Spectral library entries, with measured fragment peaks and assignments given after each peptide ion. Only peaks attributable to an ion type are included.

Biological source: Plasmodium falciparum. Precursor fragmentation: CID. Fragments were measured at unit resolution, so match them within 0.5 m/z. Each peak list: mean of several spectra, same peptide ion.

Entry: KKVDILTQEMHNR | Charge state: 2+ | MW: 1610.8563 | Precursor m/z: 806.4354
#Product m/z | norm. int. | Ion
814.47 | 0.22 | y6
1028.55 | 1.00 | y8
1141.63 | 0.67 | y9
1142.58 | 0.40 | y9 isotope
1256.62 | 0.45 | y10
1257.62 | 0.34 | y10 isotope
1323.72 | 0.18 | b11
1355.70 | 0.39 | y11
1356.76 | 0.29 | y11 isotope
P(correct): 99%

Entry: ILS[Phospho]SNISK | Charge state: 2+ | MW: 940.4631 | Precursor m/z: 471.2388
#Product m/z | norm. int. | Ion
199.16 | 0.18 | a2
227.16 | 0.22 | b2
347.32 | 0.08 | y3
394.08 | 0.04 | b3
414.83 | 0.10 | y7 2+
461.50 | 0.72 | y4
548.27 | 0.10 | y5
549.34 | 0.05 | y5 isotope
610.29 | 0.09 | b6-H3PO4
617.33 | 0.31 | y6-H3PO4
618.39 | 0.12 | y6-H3PO4 isotope
708.27 | 0.06 | b6
715.30 | 1.00 | y6
716.33 | 0.18 | y6 isotope
730.42 | 0.15 | y7-H3PO4
731.48 | 0.04 | y7-H3PO4 isotope
828.37 | 0.04 | y7
P(correct): 98%